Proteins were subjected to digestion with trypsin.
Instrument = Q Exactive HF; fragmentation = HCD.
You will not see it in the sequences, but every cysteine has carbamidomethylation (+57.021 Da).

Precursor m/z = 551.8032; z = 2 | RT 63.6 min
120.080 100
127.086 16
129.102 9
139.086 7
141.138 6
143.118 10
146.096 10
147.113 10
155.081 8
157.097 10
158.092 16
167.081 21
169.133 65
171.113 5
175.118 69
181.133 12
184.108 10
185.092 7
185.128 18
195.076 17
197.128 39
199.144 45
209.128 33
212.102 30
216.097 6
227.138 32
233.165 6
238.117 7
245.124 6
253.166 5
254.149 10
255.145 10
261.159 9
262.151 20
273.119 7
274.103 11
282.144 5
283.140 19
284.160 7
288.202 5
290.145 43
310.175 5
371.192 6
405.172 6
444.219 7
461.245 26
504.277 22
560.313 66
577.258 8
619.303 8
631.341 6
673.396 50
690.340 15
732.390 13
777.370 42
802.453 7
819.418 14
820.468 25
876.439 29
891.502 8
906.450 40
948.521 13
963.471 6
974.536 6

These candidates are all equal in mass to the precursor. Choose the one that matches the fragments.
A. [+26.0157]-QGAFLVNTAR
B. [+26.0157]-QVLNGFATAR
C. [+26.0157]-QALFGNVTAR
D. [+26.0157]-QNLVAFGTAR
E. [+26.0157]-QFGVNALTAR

Best fit: A
b and y ions matched to peaks: 10 for A, 4 for B, 4 for C, 3 for D and 3 for E.

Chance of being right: 0.90
Peaks accounted for:
175.118 y1
461.245 y4
560.313 y5
673.396 y6
820.468 y7
891.502 y8
948.521 y9
155.081 b1
212.102 b2
283.140 b3
158.092 y1-NH3
444.219 y4-NH3
802.453 y7-H2O
195.076 b2-NH3
127.086 a1
184.108 a2
255.145 a3
216.097 int NT
233.165 int FL-CO
261.159 int FL
120.080 immonium F